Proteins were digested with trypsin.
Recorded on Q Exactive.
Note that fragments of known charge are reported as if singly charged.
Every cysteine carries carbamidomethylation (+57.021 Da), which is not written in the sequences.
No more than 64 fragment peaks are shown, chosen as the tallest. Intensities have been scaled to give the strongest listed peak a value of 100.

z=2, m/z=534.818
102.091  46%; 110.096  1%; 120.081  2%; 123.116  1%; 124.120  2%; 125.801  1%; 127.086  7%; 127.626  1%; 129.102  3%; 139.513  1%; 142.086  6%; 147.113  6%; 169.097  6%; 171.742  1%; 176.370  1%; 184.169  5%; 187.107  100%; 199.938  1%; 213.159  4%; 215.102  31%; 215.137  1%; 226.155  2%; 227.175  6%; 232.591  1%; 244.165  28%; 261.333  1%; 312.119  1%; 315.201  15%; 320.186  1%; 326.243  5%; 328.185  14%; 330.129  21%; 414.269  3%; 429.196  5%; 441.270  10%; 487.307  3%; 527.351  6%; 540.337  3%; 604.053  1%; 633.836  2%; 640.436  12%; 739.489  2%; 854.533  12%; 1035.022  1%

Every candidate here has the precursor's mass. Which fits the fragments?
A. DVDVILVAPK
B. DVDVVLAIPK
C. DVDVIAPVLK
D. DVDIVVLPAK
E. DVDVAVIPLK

Select A (DVDVILVAPK). Totals of matched b and y ions: 10 for A, 7 for B, 7 for C, 6 for D and 6 for E.

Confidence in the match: 0.99
Interpreted peaks: {"129.102": "y1-H2O", "147.113": "y1", "169.097": "int. AP", "187.107": "a2", "213.159": "int. VI", "215.102": "b2", "226.155": "y2-H2O", "227.175": "int. IL", "244.165": "y2", "312.119": "b3-H2O", "315.201": "y3", "326.243": "int. VIL", "328.185": "int. DVI", "330.129": "b3", "414.269": "y4", "429.196": "b4", "441.270": "int. DVIL", "527.351": "y5", "640.436": "y6", "854.533": "y8"}